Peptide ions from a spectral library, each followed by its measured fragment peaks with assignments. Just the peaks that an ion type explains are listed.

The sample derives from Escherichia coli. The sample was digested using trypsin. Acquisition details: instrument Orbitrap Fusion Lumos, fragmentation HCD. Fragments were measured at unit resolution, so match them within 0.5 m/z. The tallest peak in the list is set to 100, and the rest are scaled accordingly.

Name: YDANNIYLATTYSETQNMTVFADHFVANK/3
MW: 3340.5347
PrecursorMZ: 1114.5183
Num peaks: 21
136.5 100 Imm-Y
147.5 17 y1
261.5 42 y2
279.4 50 b2
332.5 42 y3
350.4 20 b3
431.5 34 y4
464.4 21 b4
560.4 19 b5-H2O or y5-H2O
578.5 52 y5 or b5
691.4 29 b6
715.5 41 y6
716.5 19 y6+i
830.6 20 y7 or y22³⁺
901.6 22 y8
902.6 16 y8+i
1048.6 43 y9
1049.6 26 y9+i
1147.7 20 y10 or b20²⁺
1248.7 24 y11
1249.7 18 y11+i
ID confidence: very strong